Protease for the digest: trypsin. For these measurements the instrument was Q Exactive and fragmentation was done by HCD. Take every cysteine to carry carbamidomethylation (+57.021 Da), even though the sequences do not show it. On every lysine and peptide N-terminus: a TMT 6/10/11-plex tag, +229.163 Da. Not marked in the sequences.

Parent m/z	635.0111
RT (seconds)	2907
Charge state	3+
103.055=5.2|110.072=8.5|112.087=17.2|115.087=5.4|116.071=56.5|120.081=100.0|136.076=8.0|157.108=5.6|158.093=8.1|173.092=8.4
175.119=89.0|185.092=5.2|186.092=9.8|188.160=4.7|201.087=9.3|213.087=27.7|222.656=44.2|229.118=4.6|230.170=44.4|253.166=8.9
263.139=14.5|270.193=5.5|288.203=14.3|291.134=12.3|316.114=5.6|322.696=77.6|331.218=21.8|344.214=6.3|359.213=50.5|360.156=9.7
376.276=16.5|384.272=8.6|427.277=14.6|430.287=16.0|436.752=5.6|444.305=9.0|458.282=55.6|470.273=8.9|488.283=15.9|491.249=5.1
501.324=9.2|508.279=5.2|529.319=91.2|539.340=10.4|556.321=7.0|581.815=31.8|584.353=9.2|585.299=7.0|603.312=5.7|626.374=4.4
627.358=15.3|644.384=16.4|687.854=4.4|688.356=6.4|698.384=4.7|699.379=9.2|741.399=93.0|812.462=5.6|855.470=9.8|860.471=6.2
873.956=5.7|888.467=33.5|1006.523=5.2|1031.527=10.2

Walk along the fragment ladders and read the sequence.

The uncharged mass of the precursor at m/z 635.0111 (3+) is 1902.011 Da.

y series, C-terminal end first, starting from the mass of water plus a proton (19.018):
y1 175.119: +156.101 = R
y2 331.218: +156.099 = R
y3 444.305: +113.087 = L/I
y5 644.384: +200.079 = possibly A + E (order not shown)
Step from the last y ion to MH+: 1258.63 = a gap, left open

From the N-terminus, the b series, with one proton (1.007) as its origin:
b1 359.213: +358.206 = E with the terminal +229.16
b2 458.282: +99.069 = V
b3 529.319: +71.037 = A
b4 626.374: +97.055 = P
b5 741.399: +115.025 = D
b6 888.467: +147.068 = F
b7 1031.527: +143.060 = E(+14.02)

b 1031.527 plus y 644.384 differs from the neutral mass plus two protons by 228.12 = possibly D + L/I, or E + V (order not shown)

These steps get as far as EVAPDFE[Methyl][gap 228.12][gap 200.079]LRR, leaving the gaps open. Mass does not tell L from I, so L stands for either.

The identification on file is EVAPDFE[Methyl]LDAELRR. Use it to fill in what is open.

LD accounts for the 228.12 gap (calc. 228.111).
AE accounts for the 200.079 gap (calc. 200.080).
Calculated mass 1902.005 Da; observed 1902.011 Da.

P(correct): 90%
Ion assignments: {"immonium R-NH3": 112.087, "immonium F": 120.081, "y1-H2O": 157.108, "y1-NH3": 158.093, "internal-AE-CO": 173.092, "y1": 175.119, "internal-PD-CO": 185.092, "internal-AE": 201.087, "internal-PD": 213.087, "y3^2": 222.656, "internal-LD": 229.118, "whole tag": 230.170, "internal-FE[Methyl]-CO": 263.139, "internal-LR": 270.193, "internal-FE[Methyl]": 291.134, "internal-DAE": 316.114, "y5^2": 322.696, "y2": 331.218, "b1": 359.213, "internal-PDF": 360.156, "y3-NH3": 427.277, "a2": 430.287, "y7^2": 436.752, "y3": 444.305, "b2": 458.282, "internal-AELR": 470.273, "a3": 501.324, "y8^2": 508.279, "b3": 529.319, "y4-NH3": 556.321, "y9^2": 581.815, "b4": 626.374, "y5-NH3": 627.358, "y5": 644.384, "y11^2": 687.854, "y11^2 iso1": 688.356, "b5": 741.399, "y7-NH3": 855.470, "a6": 860.471, "b6": 888.467, "b7": 1031.527}